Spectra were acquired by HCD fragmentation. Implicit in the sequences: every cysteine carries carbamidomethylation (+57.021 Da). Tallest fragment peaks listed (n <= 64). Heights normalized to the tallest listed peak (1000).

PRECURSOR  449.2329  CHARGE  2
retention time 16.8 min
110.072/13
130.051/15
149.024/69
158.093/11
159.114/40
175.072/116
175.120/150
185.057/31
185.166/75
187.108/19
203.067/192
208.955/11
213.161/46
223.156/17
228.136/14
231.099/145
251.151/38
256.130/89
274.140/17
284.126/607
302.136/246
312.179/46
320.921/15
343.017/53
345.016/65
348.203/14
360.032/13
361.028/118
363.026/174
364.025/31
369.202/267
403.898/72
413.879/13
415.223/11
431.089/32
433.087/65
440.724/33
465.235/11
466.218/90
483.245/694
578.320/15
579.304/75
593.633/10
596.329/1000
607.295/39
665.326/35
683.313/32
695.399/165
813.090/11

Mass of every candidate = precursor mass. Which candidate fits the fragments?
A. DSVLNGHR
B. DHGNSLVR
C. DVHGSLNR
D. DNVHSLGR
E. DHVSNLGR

A

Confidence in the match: 0.99
Annotation:
596.329: y5
483.245: y4
284.126: b3-18
369.202: y3
302.136: b3
203.067: b2
695.399: y6
175.120: y1
175.072: a2
466.218: y4-17
185.166: internal-VL-28
579.304: y5-17
213.161: internal-VL
312.179: y2
159.114: internal-SV-28
440.724: parent-17^2
185.057: b2-18
187.108: internal-SV
274.140: a3
228.136: internal-LN
348.203: y6^2
110.072: imm H
158.093: y1-17
465.235: y4-18
415.223: b4